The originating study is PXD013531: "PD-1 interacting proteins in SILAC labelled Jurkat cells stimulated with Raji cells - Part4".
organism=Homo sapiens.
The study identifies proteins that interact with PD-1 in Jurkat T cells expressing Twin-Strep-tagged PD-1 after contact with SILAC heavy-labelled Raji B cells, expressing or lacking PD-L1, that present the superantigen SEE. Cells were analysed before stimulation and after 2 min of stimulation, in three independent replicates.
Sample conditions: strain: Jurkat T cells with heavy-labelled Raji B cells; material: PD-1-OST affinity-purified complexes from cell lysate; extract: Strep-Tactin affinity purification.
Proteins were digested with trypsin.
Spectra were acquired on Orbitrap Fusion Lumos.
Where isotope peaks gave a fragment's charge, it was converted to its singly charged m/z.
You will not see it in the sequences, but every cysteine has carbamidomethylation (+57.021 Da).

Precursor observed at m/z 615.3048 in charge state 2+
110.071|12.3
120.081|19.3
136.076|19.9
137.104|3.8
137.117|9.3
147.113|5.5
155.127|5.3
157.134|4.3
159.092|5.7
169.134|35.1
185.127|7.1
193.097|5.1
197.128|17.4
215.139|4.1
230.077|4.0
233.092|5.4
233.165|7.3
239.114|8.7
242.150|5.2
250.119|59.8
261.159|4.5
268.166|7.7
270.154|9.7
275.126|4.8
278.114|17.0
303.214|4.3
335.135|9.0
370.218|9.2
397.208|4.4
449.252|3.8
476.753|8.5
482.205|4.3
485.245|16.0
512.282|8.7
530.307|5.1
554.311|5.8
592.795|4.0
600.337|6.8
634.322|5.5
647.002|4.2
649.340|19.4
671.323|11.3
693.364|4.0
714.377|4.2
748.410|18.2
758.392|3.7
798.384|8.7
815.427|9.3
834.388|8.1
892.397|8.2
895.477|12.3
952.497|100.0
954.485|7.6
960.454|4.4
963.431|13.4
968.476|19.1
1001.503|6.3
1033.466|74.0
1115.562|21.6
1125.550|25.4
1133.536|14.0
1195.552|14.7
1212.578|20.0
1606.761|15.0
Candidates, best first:
1. NYGFVHIEDK[Label:13C(6)15N(2)] | 99%
Modified residues: a heavy SILAC label on K10 | Theoretical neutral mass: 1228.5968 Da | Backbone bonds with an ion: 8 of 9 | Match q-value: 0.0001 | Precursor neutral mass: 1228.595 Da
Peaks accounted for: 952.497 (y_8), 250.119 (a_2), 1115.562 (y_9), 136.076 (Imm-Y), 649.340 (y_5), 120.081 (Imm-F), 748.410 (y_6), 278.114 (b_2), 895.477 (y_7), 110.071 (Imm-H), 270.154 (y_2), 137.117 (y_1-H2O), 335.135 (b_3), 512.282 (y_4), 476.753 (y_8^2), 155.127 (y_1), 960.454 (b_8), 482.205 (b_4)